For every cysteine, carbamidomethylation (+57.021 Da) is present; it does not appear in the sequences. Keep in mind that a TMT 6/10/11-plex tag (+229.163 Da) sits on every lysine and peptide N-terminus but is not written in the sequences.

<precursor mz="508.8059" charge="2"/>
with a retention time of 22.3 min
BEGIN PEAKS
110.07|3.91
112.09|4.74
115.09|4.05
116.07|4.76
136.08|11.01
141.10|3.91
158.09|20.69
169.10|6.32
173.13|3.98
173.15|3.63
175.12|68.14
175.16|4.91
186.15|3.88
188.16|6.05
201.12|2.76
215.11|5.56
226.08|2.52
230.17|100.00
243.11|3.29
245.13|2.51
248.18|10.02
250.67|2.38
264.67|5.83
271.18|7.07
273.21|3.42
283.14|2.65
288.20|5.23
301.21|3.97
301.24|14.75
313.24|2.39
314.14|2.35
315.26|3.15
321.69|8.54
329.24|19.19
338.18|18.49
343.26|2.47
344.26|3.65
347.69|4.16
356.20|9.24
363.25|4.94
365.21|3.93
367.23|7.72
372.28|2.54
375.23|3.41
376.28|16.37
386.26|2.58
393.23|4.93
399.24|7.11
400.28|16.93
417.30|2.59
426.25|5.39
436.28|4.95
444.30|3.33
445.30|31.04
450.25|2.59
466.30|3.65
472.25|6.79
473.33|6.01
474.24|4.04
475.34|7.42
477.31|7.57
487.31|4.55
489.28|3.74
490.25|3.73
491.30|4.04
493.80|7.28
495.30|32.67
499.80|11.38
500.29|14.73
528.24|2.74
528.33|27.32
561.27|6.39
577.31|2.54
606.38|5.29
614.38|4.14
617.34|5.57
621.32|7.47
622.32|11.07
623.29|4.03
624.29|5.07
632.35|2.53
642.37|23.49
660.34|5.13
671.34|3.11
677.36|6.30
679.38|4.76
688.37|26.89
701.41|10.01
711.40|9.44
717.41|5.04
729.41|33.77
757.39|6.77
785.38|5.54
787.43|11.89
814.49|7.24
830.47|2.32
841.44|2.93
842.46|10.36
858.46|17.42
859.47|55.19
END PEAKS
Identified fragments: Imm-R-NH3 = 112.09 | y1-NH3 = 158.09 | y1 = 175.12 | cleaved tag = 230.17 | y2-NH3 = 271.18 | y2 = 288.20 | a1 = 301.24 | b1 = 329.24 | a2 = 372.28 | y3 = 375.23 | b2 = 400.28 | y4-NH3 = 472.25 | y4 = 489.28 | prec-H2O++ = 499.80 | prec-NH3++ = 500.29 | b3 = 528.33 | y5 = 617.34 | b4 = 642.37 | y6-NH3 = 671.34 | y6 = 688.37 | a5 = 701.41 | b5-H2O = 711.40 | b5 = 729.41
Top candidate: VAQNSIR [0.99]
Modified residues: only the fixed ones; Elemental formula: C40[13C]4H78N13[15N]O13; Calculated mass: 1015.5977 Da; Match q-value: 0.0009; Precursor neutral mass: 1015.597 Da; Residues whose order the peaks leave open: none

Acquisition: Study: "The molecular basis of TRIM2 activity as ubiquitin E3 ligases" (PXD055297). The study covers Homo sapiens and Mus musculus. Conditions of this sample: method: TMT isobaric labelling, high pH reversed-phase fractionation, nanoLC-MS/MS DDA; fraction: fraction 7. The protease used was trypsin. Which fragmentation method? HCD.